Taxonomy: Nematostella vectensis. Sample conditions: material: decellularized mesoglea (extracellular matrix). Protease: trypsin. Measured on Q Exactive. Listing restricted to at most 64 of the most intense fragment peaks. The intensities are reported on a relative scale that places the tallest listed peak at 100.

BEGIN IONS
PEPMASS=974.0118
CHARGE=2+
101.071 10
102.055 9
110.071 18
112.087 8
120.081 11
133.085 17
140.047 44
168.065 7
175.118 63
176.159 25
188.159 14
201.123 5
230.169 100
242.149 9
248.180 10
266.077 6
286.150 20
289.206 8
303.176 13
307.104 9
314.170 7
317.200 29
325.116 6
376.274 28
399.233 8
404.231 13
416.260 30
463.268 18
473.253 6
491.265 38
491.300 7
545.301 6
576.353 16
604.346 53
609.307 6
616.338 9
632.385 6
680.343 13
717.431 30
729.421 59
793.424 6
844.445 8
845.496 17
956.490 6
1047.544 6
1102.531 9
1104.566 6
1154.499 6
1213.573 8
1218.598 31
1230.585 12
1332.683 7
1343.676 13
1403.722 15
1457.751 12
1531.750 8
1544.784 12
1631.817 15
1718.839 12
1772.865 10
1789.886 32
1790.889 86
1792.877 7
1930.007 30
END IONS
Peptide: [TMT6plex]-SSSLLQEEDLAEIQR
Match confidence: secure
Next best: nothing close
Chemical formula: C79[13C]4H140N21[15N]O31
Mass error: -3.5 ppm
Cleavages seen: 13 of 14
Protein: EF-hand domain-containing protein (NEMVEDRAFT_v1g186732, A7S7U9)
Position in protein: 5-19
Protein's organism: Nematostella vectensis
Residues the ladder does not order: none
Fragment annotation:
101.071 → imm Q
102.055 → imm E
112.087 → imm R-NH3
175.118 → y1
201.123 → SL internal
230.169 → intact tag
242.149 → LQ internal
286.150 → y2-NH3
289.206 → a1
303.176 → y2
314.170 → LAE internal
317.200 → b1
399.233 → y3-NH3
404.231 → b2
416.260 → y3
463.268 → a3
473.253 → b3-H2O
491.265 → b3
545.301 → y4
576.353 → a4
604.346 → b4
616.338 → y5
717.431 → b5
729.421 → y6
844.445 → y7
845.496 → b6
1102.531 → y9
1213.573 → y10-NH3
1218.598 → b9
1230.585 → y10
1343.676 → y11
1531.750 → b12